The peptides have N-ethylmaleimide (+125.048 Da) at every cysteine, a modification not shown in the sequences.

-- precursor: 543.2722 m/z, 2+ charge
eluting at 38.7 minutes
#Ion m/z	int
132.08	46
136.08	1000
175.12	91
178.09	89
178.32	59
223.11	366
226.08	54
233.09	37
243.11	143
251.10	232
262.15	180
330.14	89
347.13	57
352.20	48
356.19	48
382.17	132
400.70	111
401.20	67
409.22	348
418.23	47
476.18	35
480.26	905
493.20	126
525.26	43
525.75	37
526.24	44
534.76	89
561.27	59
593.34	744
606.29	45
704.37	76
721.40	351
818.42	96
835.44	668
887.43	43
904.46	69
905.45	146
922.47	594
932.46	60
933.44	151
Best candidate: YSNQLAFSR (confident, 99%)
PTMs: none
Elemental formula: C48H72N14O15
Theoretical neutral mass: 1084.5302 Da
Precursor mass error: -0.3 ppm
Share of listed intensity explained: 87%
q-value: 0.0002
Measured neutral mass: 1084.530 Da
Order taken from the database: none
Matched peaks: y1 at 175.12, y2 at 262.15, y3 at 409.22, y4 at 480.26, y5 at 593.34, y6 at 721.40, y7 at 835.44, y7^2 at 418.23, y8 at 922.47, b2 at 251.10, b4 at 493.20, b5 at 606.29, y6-NH3 at 704.37, y6-H2O^2 at 352.20, y7-NH3 at 818.42, y8-H2O at 904.46, y8-NH3 at 905.45, b2-H2O at 233.09, b3-H2O at 347.13, b4-NH3 at 476.18, a2 at 223.11, prec-NH3^2 at 534.76, internal NQ at 243.11, internal SNQ at 330.14, internal NQL at 356.19, immonium Y at 136.08

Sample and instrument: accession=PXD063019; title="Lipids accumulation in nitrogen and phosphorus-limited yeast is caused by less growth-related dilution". Organisms in this study: Yarrowia lipolytica and Rhodotorula toruloides. Sample details: strain: IFO0880; material: cells; method: label-free data-dependent acquisition, Orbitrap Fusion Lumos. The sample was digested using trypsin. Fragment ions were generated by HCD.